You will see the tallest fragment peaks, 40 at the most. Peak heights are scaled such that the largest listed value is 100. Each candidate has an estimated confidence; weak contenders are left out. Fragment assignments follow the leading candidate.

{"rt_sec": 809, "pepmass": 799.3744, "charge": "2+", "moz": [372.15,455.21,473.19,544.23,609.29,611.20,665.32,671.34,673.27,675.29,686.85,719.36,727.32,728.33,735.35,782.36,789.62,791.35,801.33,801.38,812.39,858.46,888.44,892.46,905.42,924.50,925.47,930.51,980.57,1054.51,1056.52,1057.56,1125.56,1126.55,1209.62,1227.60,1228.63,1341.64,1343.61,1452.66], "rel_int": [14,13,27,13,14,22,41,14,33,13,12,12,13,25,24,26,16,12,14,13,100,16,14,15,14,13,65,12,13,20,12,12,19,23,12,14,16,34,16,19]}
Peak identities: y5 665.32; y6 +F 812.39; y7 +L 925.47; y8 +E 1054.51; y9 +A 1125.56; y11 +DT 1341.64; y12^2+ +Q 735.35; b3 +(cam)-AQD 372.15; b5 +TA 544.23; b6 +E 673.27; y12-17 1452.66
Match: (cam)-AQDTAELFFEDVR
Conf.: 90%
PTMs: carbamidomethylation on the N-terminus; Molecular formula: C70H104N18O25; Calculated mass: 1596.7420 Da; Precursor error: -4.9 ppm; Matched intensity: 46%; From protein: Long-chain specific acyl-CoA dehydrogenase, mitochondrial (Acadl, P51174); Residues: 255-267; Organism: Mus musculus; Neutral mass: 1596.734 Da; Order not shown by the fragments: F9-R13

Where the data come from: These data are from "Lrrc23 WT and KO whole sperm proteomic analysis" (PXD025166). The sample under study is from Mus musculus. Experimental condition: material: sperm; genotype: wild type; extract: urea lysate, trypsin digest. Digestion protease: trypsin. Spectra were acquired on timsTOF Pro.